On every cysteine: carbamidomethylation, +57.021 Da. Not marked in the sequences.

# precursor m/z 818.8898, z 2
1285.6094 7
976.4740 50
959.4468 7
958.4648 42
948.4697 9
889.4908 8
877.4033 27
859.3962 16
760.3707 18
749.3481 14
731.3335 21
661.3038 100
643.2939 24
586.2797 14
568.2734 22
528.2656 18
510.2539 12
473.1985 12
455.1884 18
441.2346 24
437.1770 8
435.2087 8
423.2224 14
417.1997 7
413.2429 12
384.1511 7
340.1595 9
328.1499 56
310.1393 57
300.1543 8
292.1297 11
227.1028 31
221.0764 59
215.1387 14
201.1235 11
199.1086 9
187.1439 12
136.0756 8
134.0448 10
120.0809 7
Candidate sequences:
1. AGGTADLYQVPETLSD 99%
Formula: C70H109N17O28; Precursor mass error: +1.4 ppm; Explained intensity: 91%; Bond coverage: 8 of 15; Protein: Flavodoxin-like domain-containing protein (SMACR_00501, A0A8S8ZX84); Residues: 30-45; Protein's organism: Sordaria macrospora; Specificity: one end was not made by the enzyme; Order taken from the database: A1-D6, P11-E12, T13-L14
Peaks accounted for:
1285.6094 7 <b13-18>
976.4740 50 <b10>
959.4468 7 <b10-17>
958.4648 42 <b10-18>
948.4697 9 <?>
889.4908 8 <?>
877.4033 27 <b9>
859.3962 16 <b9-18>
760.3707 18 <y7>
749.3481 14 <b8>
731.3335 21 <b8-18>
661.3038 100 <y6>
643.2939 24 <y6-18>
586.2797 14 <b7>
568.2734 22 <b7-18>
528.2656 18 <internal PETLS>
510.2539 12 <?>
473.1985 12 <b6>
455.1884 18 <b6-18>
441.2346 24 <internal PETL>
437.1770 8 <?>
435.2087 8 <y4>
423.2224 14 <?>
417.1997 7 <y4-18>
413.2429 12 <?>
384.1511 7 <?>
340.1595 9 <b5-18>
328.1499 56 <internal PET>
310.1393 57 <internal PET-18>
300.1543 8 <internal ADL>
292.1297 11 <internal YQ>
227.1028 31 <internal PE>
221.0764 59 <y2>
215.1387 14 <internal TL>
201.1235 11 <internal LS>
199.1086 9 <internal PE-28>
187.1439 12 <internal TL-28>
136.0756 8 <imm Y>
134.0448 10 <y1>
120.0809 7 <?>

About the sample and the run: The sample derives from Sordaria macrospora. Sample details: strain: R19027 (wild type); genotype: wild type; genome: PRJNA391581; material: mycelium; time: 7 days; medium: BMM liquid medium; method: trypsin digestion, pH 8. Digested with trypsin.